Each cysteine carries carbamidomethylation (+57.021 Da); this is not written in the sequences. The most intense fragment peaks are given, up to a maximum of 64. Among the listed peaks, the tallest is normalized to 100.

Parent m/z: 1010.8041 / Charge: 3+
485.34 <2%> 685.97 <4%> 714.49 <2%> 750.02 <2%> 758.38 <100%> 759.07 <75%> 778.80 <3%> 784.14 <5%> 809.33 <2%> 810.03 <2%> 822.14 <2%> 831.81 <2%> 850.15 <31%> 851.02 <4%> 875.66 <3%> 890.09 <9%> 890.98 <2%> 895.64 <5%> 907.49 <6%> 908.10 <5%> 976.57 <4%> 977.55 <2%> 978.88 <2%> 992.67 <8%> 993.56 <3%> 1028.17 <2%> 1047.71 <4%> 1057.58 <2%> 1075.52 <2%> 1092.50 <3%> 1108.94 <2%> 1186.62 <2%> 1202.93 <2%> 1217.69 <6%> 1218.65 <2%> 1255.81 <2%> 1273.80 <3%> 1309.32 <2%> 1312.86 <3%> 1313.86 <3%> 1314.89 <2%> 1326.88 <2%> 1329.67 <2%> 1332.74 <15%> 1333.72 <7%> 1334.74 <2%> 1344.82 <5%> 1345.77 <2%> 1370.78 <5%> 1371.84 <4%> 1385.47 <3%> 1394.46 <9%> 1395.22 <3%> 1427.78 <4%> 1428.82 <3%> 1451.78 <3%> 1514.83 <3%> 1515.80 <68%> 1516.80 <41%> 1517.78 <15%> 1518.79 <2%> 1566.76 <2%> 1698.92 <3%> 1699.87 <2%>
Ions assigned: y14^2+ at 685.97 | b16^2+ at 759.07 | b18-H2O^2+ at 822.14 | y18^2+ at 850.15 | y19^2+ at 907.49 | b10 at 976.57 | b10 iso1 at 977.55 | y21^2+ at 992.67 | b11 at 1047.71 | y11 at 1057.58 | y12 at 1186.62 | b13 at 1217.69 | b13 iso1 at 1218.65 | b14 at 1332.74 | b14 iso1 at 1333.72 | b29^2+ at 1344.82 | y14 at 1370.78 | y14 iso1 at 1371.84 | b30^2+ at 1394.46 | y15 at 1427.78 | y15 iso1 at 1428.82 | y31^2+ at 1451.78 | y16 at 1514.83 | y18 at 1698.92 | y18 iso1 at 1699.87
Rank 1: KTAATDSATEAGLDPSSGPSEDDAEAAAAVPK
Conf.: firm, 99%
PTMs: none
Elemental formula: C124H200N34O54
Calculated monoisotopic mass: 3029.3949 Da
Share of listed intensity explained: 40%
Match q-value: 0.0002
Protein: Uncharacterized protein (CHLRE_12g515700v5, A0A2K3D3S9)
Protein's organism: Chlamydomonas reinhardtii
Neutral mass: 3029.390 Da
Residues whose order the peaks leave open: T2-E10, G12-L13, P15-S16, P19-S20, D22-A29, P31-K32

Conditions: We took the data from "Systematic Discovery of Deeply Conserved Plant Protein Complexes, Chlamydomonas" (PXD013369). Organism of origin: Chlamydomonas reinhardtii. Sample conditions: run type: fraction series; strain: UTEX 2337 (cell wall-less); material: whole cells; extract: nuclear extract (CelLytic PN kit); method: size exclusion fractionation (BioSep-SEC-s4000), Orbitrap Fusion; fraction: 27. Enzymatic digestion was performed using trypsin. Fragments were measured at unit resolution, so match them within 0.5 m/z.